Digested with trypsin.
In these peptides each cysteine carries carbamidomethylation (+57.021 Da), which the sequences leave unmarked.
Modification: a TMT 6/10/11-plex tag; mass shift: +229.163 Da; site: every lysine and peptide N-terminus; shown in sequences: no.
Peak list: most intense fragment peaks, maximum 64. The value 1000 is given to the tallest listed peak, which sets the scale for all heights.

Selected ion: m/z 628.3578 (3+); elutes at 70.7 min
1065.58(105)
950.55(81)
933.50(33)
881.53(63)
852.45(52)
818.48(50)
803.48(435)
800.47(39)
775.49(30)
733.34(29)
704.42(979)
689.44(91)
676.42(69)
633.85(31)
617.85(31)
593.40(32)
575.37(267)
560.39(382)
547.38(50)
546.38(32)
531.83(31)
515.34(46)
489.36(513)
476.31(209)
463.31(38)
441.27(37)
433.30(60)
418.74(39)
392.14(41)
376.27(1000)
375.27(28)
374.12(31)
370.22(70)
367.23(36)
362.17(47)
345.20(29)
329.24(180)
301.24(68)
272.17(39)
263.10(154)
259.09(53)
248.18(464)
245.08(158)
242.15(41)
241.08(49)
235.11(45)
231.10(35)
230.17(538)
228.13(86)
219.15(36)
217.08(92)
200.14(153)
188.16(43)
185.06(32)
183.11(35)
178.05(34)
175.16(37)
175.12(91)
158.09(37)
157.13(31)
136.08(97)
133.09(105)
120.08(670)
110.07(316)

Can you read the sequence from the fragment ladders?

The precursor's neutral mass is 1882.052 Da, given m/z 628.3578 and charge 3+.

y series, reading in from the C-terminus, initial value water plus a proton (19.018):
y1 376.27: +357.25 = K(+229.16)
y2 489.36: +113.09 = L/I
y3 560.39: +71.03 = A
y4 689.44: +129.05 = E
y5 818.48: +129.04 = E
y6 933.50: +115.02 = D
From the final y ion to the full peptide (MH+): 949.56 = a gap (residues unknown)

b series (read from the N-terminus; start 1.007, a proton):
b1 329.24: +328.23 = V with the terminal +229.16
b2 476.31: +147.07 = F
b3 575.37: +99.06 = V
b4 704.42: +129.05 = E
b5 803.48: +99.06 = V
b6 950.55: +147.07 = F
b7 1065.58: +115.03 = D

matched_peptide = VFVEVFDEEALK; calculated_mass = 1882.049 Da. The ladders do not distinguish L from I.

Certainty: almost certain, 99%
Labelled peaks:
m/z 120.08: Imm-F
m/z 217.08: DE-CO internal
m/z 230.17: whole tag
m/z 231.10: EE-CO internal
m/z 235.11: FD-CO internal
m/z 241.08: EE-H2O internal
m/z 245.08: DE internal
m/z 259.09: EE internal
m/z 263.10: FD internal
m/z 301.24: a1
m/z 329.24: b1
m/z 362.17: VFD internal
m/z 374.12: DEE internal
m/z 376.27: y1
m/z 392.14: FDE internal
m/z 476.31: b2
m/z 489.36: y2
m/z 547.38: a3
m/z 560.39: y3
m/z 575.37: b3
m/z 676.42: a4
m/z 689.44: y4
m/z 704.42: b4
m/z 775.49: a5
m/z 800.47: y5-H2O
m/z 803.48: b5
m/z 818.48: y5
m/z 933.50: y6
m/z 950.55: b6
m/z 1065.58: b7